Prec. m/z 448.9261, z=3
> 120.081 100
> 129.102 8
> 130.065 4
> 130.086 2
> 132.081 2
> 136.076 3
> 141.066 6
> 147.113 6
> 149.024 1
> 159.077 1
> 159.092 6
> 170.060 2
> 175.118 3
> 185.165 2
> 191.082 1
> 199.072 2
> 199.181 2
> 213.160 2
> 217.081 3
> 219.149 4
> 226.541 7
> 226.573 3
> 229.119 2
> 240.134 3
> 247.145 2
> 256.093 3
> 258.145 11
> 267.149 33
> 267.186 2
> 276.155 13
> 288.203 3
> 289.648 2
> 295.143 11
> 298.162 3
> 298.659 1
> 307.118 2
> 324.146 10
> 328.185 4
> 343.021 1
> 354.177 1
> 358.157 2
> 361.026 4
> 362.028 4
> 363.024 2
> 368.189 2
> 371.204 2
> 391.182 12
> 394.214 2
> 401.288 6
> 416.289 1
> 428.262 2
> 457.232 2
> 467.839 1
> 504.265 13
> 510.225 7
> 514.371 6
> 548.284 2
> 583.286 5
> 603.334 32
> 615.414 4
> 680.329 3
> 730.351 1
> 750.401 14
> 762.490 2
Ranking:
  KQNPDFTLLIR 99%
PTMs: none
Calculated mass: 1343.7561 Da
Error: +0.2 ppm
Intensity explained: 33%
Backbone bonds with an ion: 7 of 10
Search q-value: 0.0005
From protein: Succinate--CoA ligase (CBS1_09670, A0ABX5QU26)
Location: 299-309
Species: Fervidobacterium changbaicum
Neutral mass: 1343.756 Da
Residues whose order the peaks leave open: K1-N3, P4-D5
Fragment ions:
y1	175.118
y2	288.203
y3	401.288
y4	514.371
y5	615.414
y6	762.490
b3	371.204
b5	583.286
b6	730.351
b2-NH3	240.134
b2-H2O²⁺	120.081
b3-NH3	354.177

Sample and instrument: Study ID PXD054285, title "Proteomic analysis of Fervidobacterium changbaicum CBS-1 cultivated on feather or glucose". organism=Fervidobacterium changbaicum. Recorded for this sample: strain: CBS-1; genome: CP026721. Proteolysis was carried out with trypsin. The mass spectrometer used for acquisition was Orbitrap Exploris 480.